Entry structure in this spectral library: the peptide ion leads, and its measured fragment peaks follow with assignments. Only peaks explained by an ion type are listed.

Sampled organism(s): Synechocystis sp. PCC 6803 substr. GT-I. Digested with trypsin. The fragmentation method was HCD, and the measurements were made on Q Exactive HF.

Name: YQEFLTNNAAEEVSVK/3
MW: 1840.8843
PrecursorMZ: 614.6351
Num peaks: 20
136.076 65 Y immonium
147.113 15 y1
216.098 8 internal-TN
229.093 7 internal-NN
246.181 12 y2
275.103 8 b2-NH3
277.118 10 internal-EF
292.129 38 b2
333.214 32 y3
421.172 20 b3
432.281 21 y4
561.325 20 y5
568.240 20 b4
672.358 8 y6-H2O
681.324 24 b5
690.367 55 y6
761.404 100 y7
832.439 25 y8
946.484 10 y9
993.431 8 b8-NH3
Confidence in the match: firm, 99%

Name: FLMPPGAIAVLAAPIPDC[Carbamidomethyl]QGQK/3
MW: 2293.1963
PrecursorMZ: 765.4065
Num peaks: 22
183.149 22 internal-PI-CO
211.144 7 internal-PI
233.165 30 a2
261.160 36 b2
282.181 2 internal-API
323.170 2 internal-PPGA
392.200 6 b3
416.685 22 y7++
436.256 11 internal-PPGAI
507.292 9 internal-PPGAIA
620.283 15 y5
735.306 5 y6
814.346 2 y7-H2O
815.342 3 y7-NH3
827.451 3 b8
832.362 100 y7
898.485 17 b9
952.011 7 y19++
997.553 17 b10
1042.499 72 y9
1113.532 9 y10
1184.572 5 y11
Confidence in the match: firm, 99%

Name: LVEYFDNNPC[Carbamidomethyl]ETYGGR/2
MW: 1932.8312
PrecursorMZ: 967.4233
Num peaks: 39
136.076 6 Y immonium
175.119 4 y1
185.165 40 a2
213.160 40 b2
229.118 6 internal-VE
232.140 4 y2
247.108 4 internal-TY-H2O
263.103 3 internal-FD
265.118 9 internal-TY
283.144 5 internal-YF-CO
289.162 20 y3
293.113 8 internal-EY
311.138 3 internal-YF
342.202 32 b3
392.181 4 internal-VEY
422.171 3 internal-EYF-H2O
440.181 4 internal-EYF
452.225 16 y4
470.204 3 y8++
477.271 5 a4
491.189 4 internal-FDNN
505.265 6 b4
553.272 20 y5
682.314 8 y6
842.345 7 y7
921.389 4 y8-H2O
922.374 3 y8-NH3
939.398 100 y8
978.423 4 b8-NH3
1053.442 22 y9
1167.484 26 y10
1265.488 5 y11-NH3
1282.511 39 y11
1412.557 5 y12-NH3
1429.580 34 y12
1592.645 19 y13
1703.686 3 y14-H2O
1704.665 4 y14-NH3
1721.687 13 y14
Confidence in the match: firm, 99%

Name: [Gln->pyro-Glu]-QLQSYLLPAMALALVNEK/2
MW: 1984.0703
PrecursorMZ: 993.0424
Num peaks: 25
197.129 2 a2
251.103 2 internal-SY
353.182 40 b3
371.176 6 internal-PAMA
390.198 7 y3
412.220 5 a4
422.204 71 b4-H2O
440.214 28 b4
484.260 4 internal-PAMAL
489.265 4 y4
555.296 18 internal-PAMALA
575.282 10 a5
585.267 86 b5-H2O
602.352 10 y5
603.277 31 b5
673.390 9 y6
716.361 25 b6
786.471 6 y7
829.447 3 b7
857.507 5 y8
988.550 4 y9
1139.616 3 y11-NH3
1156.641 100 y11
1269.726 23 y12
1382.808 16 y13
Confidence in the match: firm, 99%

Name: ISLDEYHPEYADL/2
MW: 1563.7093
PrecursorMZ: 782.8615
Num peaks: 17
110.072 21 H immonium
132.102 31 y1
136.076 41 Y immonium
173.129 77 a2
201.124 100 b2
227.102 21 internal-PE
229.118 28 y2-H2O
247.129 58 y2
296.197 24 b3-H2O
707.324 44 y6
858.396 33 b7
1118.478 22 y9-H2O
1247.556 24 b10
1251.511 46 y10
1364.607 33 y11
1433.622 34 b12
1451.640 52 y12
Confidence in the match: firm, 99%

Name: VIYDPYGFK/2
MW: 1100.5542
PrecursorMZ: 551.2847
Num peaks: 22
86.097 73 L/I immonium
120.081 1 F immonium
129.102 3 y1-H2O
136.076 11 Y immonium
147.113 3 y1
185.165 100 a2
213.160 23 b2
233.128 3 internal-PY-CO
251.102 2 internal-YD-CO
261.123 3 internal-PY
279.097 3 internal-YD
294.181 4 y2
306.163 1 y5++
318.145 5 internal-PYG
351.203 13 y3
376.150 1 internal-YDP
465.214 5 internal-PYGF
514.266 4 y4
611.319 72 y5
726.346 11 y6
889.409 43 y7
1002.493 5 y8
Confidence in the match: firm, 99%